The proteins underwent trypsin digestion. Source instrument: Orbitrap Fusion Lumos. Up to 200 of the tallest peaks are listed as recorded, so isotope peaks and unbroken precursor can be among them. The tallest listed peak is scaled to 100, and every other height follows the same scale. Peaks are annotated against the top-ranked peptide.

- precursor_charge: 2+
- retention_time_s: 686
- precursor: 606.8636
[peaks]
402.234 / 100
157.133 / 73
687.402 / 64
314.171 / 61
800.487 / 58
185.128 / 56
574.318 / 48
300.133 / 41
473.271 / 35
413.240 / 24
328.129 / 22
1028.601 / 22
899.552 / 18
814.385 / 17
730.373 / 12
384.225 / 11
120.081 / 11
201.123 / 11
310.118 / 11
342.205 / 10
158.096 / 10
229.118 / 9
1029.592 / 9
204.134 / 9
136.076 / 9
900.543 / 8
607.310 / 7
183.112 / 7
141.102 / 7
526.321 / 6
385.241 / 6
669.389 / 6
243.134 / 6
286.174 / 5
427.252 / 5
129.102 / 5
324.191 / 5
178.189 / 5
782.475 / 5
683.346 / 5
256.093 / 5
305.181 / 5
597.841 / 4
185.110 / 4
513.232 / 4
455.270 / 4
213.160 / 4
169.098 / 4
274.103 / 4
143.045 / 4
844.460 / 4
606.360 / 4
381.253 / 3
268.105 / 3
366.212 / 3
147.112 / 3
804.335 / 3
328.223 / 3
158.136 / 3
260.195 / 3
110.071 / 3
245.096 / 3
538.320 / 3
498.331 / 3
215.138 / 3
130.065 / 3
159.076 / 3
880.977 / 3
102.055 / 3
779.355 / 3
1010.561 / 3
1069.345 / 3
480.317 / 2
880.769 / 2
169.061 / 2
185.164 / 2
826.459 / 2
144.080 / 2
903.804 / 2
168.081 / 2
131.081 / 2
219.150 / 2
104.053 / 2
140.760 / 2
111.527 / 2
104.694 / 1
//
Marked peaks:
147.112 → y1 +K
204.134 → y2 +G
305.181 → y3 +T
402.234 → y4 +P
473.271 → y5 +A
574.318 → y6 +T
687.402 → y7 +L
800.487 → y8 +L
899.552 → y9 +V
1028.601 → y10 +E
185.128 → b2 +AI
314.171 → b3 +E
413.240 → b4 +V
526.321 → b5 +L
129.102 → y1-18
384.225 → y4-18
669.389 → y7-18
782.475 → y8-18
157.133 → a2
286.174 → a3
385.241 → a4
498.331 → a5
131.081 → int TG-28
141.102 → int AP-28
159.076 → int TG
169.098 → int AP
185.164 → int VL-28
201.123 → int EV-28
213.160 → int VL
215.138 → int LT
229.118 → int EV
243.134 → int IE
328.223 → int LLT
102.055 → Imm-E
158.136 → a2 M+1
Suggested sequence: AIEVLLTAPTGK
Conf.: 99%
Alternative assignments: none found
PTMs: none; Monoisotopic mass: 1211.7125 Da; Precursor error: +0.1 ppm; Intensity explained: 70%; Precursor neutral mass: 1211.713 Da; Residues the ladder does not order: A1-I2